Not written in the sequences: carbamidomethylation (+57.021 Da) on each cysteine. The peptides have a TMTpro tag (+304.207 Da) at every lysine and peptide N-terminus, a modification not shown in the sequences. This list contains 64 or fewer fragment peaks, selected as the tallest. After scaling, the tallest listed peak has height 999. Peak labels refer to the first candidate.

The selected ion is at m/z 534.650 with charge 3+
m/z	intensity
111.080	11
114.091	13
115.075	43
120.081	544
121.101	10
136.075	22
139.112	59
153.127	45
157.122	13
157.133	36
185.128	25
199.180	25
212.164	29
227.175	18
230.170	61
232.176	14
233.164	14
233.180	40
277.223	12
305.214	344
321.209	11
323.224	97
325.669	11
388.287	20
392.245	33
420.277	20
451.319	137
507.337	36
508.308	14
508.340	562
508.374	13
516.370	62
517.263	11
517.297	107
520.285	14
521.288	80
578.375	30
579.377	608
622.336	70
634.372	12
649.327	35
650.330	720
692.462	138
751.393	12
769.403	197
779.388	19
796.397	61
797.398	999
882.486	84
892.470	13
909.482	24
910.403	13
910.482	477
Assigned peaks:
m/z 451.319: y1
m/z 508.340: y2
m/z 579.377: y3
m/z 692.462: y4
m/z 392.245: b1
m/z 521.288: b2
m/z 650.330: b3
m/z 797.398: b4
m/z 910.482: b5
m/z 779.388: b4-H2O
m/z 892.470: b5-H2O
m/z 622.336: a3
m/z 769.403: a4
m/z 882.486: a5
m/z 157.133: internal IA-CO
m/z 185.128: internal IA
m/z 199.180: internal LI-CO
m/z 227.175: internal LI
m/z 120.081: imm F
m/z 305.214: cleaved tag
Peptide matches: {"SEEFLIAGK": "almost certain, 99%"}
Elemental formula: C61[13C]14H122N12[15N]4O21
Theoretical neutral mass: 1600.9322 Da
Intensity explained: 84%
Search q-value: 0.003
From protein: Metalloproteinase inhibitor 1 (TIMP1, P01033)
Residues: 103-111
Measured neutral mass: 1600.928 Da
Residues whose order the peaks leave open: none

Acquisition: The specimen is from Homo sapiens. The protease used was trypsin. Recorded with HCD fragmentation (instrument: Orbitrap Exploris 480).